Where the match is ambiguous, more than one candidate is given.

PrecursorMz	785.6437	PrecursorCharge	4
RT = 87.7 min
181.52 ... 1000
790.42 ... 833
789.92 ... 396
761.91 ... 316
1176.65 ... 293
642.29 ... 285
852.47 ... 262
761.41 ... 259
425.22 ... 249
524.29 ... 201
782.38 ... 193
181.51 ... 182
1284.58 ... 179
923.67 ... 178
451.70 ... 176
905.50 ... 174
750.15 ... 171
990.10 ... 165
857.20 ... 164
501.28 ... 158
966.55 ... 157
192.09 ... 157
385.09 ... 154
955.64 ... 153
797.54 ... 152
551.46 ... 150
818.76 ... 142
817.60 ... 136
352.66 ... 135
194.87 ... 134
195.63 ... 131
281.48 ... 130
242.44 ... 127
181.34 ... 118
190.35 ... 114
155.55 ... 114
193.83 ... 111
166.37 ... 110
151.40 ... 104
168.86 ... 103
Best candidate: VFNPDC(cam)PAVEATFLGPTFGGPISQLVMFK
Match confidence: 60%
Ions assigned: y3 (425.22) | y4 (524.29) | y14++ (761.41) | y14++ M+1 (761.91) | y15++ (789.92) | y7 (852.47) | y11 (1176.65)

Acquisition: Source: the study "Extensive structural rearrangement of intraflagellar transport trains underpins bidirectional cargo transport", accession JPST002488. Taxon: Chlamydomonas reinhardtii. Sample conditions: strain: CC-4422 (dhc1b-3, mt+); genotype: dhc1b-3 temperature-sensitive dynein-2 heavy chain mutant; material: cilia; treatment: 34 °C for 10 hours, in situ DSSO cross-linking; medium: Tris-acetate-phosphate (TAP); extract: DSSO cross-linked peptides, size exclusion chromatography fraction; fraction: SEC B2. Digestion was done with trypsin. The mass spectrometer used for acquisition was Orbitrap Eclipse.